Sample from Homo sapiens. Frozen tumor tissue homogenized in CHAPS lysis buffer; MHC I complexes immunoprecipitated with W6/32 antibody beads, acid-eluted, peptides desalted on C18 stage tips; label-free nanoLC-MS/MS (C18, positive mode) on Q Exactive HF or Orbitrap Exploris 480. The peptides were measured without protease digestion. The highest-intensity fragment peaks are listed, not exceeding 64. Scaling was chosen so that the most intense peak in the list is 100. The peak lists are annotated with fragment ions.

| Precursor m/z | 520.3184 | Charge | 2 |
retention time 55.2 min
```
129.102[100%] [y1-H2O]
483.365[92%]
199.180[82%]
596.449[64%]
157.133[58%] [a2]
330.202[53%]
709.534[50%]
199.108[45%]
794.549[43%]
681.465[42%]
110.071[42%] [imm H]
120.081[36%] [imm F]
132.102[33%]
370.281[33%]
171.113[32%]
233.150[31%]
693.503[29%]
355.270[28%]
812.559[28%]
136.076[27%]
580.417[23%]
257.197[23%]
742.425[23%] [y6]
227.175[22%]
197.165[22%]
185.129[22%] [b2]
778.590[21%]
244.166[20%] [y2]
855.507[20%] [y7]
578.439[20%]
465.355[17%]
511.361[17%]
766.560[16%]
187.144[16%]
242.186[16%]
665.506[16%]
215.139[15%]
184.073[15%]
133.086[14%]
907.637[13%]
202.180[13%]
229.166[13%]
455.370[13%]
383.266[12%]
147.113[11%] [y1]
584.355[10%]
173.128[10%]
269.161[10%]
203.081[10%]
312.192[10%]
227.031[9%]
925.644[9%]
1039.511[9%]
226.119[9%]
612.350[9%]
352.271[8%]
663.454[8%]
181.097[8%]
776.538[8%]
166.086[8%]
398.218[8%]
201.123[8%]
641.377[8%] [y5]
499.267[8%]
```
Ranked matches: {"AILTIFHPK": "confident, 98%"}
Formula: C51H82N12O11; Monoisotopic mass: 1038.6226 Da; Mass error: -0.3 ppm; Intensity explained: 22%; Bonds covered: 5 of 8; Protein match: Rho-related GTP-binding protein RhoJ (RHOJ, Q9H4E5); Location: 190-198; Neutral mass: 1038.622 Da; Order not fixed by the main ion series: A1-I2, I5-H7
Probable co-eluting peptide: ILKKIIPTL/2 at m/z 519.87, with y1 132.102, b2 227.175, y2 233.150, y3 330.202, b3 355.270, b4 483.365, b5 596.449, b6 709.534, y7 812.559, b8 907.637, y8 925.644